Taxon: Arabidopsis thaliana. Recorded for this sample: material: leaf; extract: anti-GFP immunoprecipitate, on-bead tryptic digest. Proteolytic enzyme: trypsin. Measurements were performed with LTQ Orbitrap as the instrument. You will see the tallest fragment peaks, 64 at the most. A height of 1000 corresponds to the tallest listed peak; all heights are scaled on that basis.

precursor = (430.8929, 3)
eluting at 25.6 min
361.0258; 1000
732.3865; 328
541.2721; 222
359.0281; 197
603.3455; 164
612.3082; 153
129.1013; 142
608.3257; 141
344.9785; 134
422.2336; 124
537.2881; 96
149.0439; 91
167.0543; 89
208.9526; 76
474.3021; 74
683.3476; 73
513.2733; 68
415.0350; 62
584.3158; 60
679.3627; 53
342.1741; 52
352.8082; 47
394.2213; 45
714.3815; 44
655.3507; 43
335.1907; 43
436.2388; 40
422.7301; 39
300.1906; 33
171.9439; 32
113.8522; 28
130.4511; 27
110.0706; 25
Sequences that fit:
  RPASEAAATTSTK: 0.99
Modifications: none
Theoretical neutral mass: 1289.6575 Da
Mass error: -0.5 ppm
Share of listed intensity explained: 41%
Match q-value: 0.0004
Order not shown by the fragments: R1-E5, S11-K13
Marked peaks: 335.1907 is y(3) +STK, 436.2388 is y(4) +T, 537.2881 is y(5) +T, 608.3257 is y(6) +A, 679.3627 is y(7) +A, 541.2721 is b(5), 612.3082 is b(6) +A, 683.3476 is b(7) +A, 342.1741 is b(7) 2+, 129.1013 is y(1)-H2O, 732.3865 is y(8)-H2O, 394.2213 is b(4)-H2O, 513.2733 is a(5), 584.3158 is a(6), 655.3507 is a(7)